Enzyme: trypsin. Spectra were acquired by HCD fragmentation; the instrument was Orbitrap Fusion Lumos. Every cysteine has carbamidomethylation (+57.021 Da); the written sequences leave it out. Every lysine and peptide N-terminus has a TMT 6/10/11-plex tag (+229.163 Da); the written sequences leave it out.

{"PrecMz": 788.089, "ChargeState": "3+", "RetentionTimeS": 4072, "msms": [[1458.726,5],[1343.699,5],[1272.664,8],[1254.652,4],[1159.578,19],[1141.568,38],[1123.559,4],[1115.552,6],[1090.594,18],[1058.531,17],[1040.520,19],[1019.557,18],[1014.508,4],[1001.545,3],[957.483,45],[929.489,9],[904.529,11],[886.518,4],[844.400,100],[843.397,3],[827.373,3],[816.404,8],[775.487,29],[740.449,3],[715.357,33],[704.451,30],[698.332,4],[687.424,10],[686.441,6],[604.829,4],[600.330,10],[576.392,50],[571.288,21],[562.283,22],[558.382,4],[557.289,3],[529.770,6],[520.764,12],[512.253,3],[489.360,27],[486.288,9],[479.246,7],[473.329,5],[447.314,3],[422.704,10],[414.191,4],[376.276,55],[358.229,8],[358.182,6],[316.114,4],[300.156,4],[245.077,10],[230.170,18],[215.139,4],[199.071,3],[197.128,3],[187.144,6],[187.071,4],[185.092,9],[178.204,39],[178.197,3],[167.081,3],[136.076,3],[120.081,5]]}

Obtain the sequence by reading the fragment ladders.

The precursor at m/z 788.089, charge 3+, has a neutral mass of 2361.245 Da.

With water plus a proton (19.018) as the starting point, the y ladder from the C-terminus reads:
y1 376.276: +357.258 = K(+229.16)
y2 489.360: +113.084 = L/I
y3 576.392: +87.032 = S
y4 704.451: +128.059 = Q
y5 775.487: +71.036 = A
y6 904.529: +129.042 = E
y7 1019.557: +115.028 = D
y8 1090.594: +71.037 = A
Subtract the last y ion from the whole peptide (MH+): 1271.66 = a gap, not read here

From the N-terminus, the b series, with one proton (1.007) as its origin:
b1 358.229: +357.222 = Q with the terminal +229.16
b2 486.288: +128.059 = Q
b3 600.330: +114.042 = N
b4 715.357: +115.027 = D
b5 844.400: +129.043 = E
b6 957.483: +113.083 = L/I
b7 1058.531: +101.048 = T
b8 1159.578: +101.047 = T
b9 1272.664: +113.086 = L/I
b10 1343.699: +71.035 = A
b11 1458.726: +115.027 = D

matched_peptide = QQNDELTTLADEAQSLK; calculated_mass = 2361.243 Da. The steps do not tell L from I, so the letters chosen there are not shown by the ladders.

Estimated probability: 99%
Matched peaks:
mz,ion
376.276,y1
489.360,y2
576.392,y3
704.451,y4
775.487,y5
904.529,y6
1019.557,y7
1090.594,y8
358.229,b1
486.288,b2
600.330,b3
715.357,b4
844.400,b5
957.483,b6
1058.531,b7
1159.578,b8
1272.664,b9
1343.699,b10
1458.726,b11
558.382,y3-H2O
686.441,y4-H2O
687.424,y4-NH3
886.518,y6-H2O
1001.545,y7-H2O
698.332,b4-NH3
827.373,b5-NH3
1040.520,b7-H2O
1141.568,b8-H2O
1254.652,b9-H2O
816.404,a5
929.489,a6
187.071,int. AD
187.144,int. LT-CO
197.128,int. LT-H2O
215.139,int. LT
245.077,int. DE
300.156,int. LAD
316.114,int. ADE
230.170,cleaved tag